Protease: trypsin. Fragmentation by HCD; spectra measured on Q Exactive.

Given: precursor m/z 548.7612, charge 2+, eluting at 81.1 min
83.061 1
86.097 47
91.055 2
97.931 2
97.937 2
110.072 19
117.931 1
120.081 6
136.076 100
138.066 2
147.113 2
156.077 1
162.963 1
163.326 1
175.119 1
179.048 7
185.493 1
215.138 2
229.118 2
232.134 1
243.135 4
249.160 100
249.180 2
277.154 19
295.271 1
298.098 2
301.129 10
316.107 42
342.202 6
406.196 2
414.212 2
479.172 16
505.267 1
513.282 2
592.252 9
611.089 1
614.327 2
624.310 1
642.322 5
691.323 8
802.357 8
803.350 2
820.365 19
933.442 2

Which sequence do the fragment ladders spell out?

Precursor m/z 548.7612, charge 2+, neutral mass 1095.508 Da.

y series, read from the C-terminus, beginning at water plus a proton (19.018):
y1 179.048: +160.030 = C(+57.02)
y2 316.107: +137.059 = H
y3 479.172: +163.065 = Y
y4 592.252: +113.080 = L/I
y5 691.323: +99.071 = V
y6 820.365: +129.042 = E
y7 933.442: +113.077 = L/I
From the end of the y ladder to the whole peptide (MH+): 163.07 = Y

b series, N-terminal residue first, counted from a proton (1.007):
b2 277.154: +276.147 = a mass that would fit L/I + Y
b3 406.196: +129.042 = E
b4 505.267: +99.071 = V

The peptide YIEVLYHC[+57.0215] is the match, with a theoretical mass of 1095.506 Da. Caveat: nothing in these steps tells L from I.

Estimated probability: 99%
Peak annotations:
- y(1), 179.048
- y(2), 316.107
- y(3), 479.172
- y(4), 592.252
- y(5), 691.323
- y(6), 820.365
- y(7), 933.442
- b(2), 277.154
- b(3), 406.196
- b(4), 505.267
- y(2)-18, 298.098
- y(6)-18, 802.357
- a(2), 249.160
- int(IE-28), 215.138
- int(EV), 229.118
- int(IE), 243.135
- int(YH), 301.129
- int(IEV), 342.202
- int(LYH), 414.212
- int(VLYH), 513.282
- immonium L/I, 86.097
- immonium H, 110.072
- immonium Y, 136.076